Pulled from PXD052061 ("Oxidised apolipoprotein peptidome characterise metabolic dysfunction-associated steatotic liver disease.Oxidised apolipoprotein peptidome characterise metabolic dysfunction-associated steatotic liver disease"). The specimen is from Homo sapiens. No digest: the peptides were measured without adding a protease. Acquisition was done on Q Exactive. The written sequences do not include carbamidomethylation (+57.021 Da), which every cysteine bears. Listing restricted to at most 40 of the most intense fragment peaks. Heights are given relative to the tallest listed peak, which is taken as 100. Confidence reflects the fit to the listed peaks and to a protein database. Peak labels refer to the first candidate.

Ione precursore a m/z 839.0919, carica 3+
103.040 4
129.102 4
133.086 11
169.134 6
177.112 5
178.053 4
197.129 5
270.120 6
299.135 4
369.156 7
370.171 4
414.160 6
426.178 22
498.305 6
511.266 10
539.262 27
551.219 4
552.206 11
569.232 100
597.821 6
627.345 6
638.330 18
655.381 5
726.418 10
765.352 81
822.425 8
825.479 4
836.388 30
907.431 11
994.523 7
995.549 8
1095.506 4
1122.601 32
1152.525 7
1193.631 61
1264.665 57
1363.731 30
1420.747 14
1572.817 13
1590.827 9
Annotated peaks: 1152.525: y10; 1193.631: b11; 1264.665: b12 +A; 1363.731: b13 +V; 539.262: b10-NH3++
Candidate sequences:
* ESLHAKIDEAVAVLQAHQAMEQP (tentative, 60%)
* something else (tentative, 40%)
Precursor neutral mass: 2514.254 Da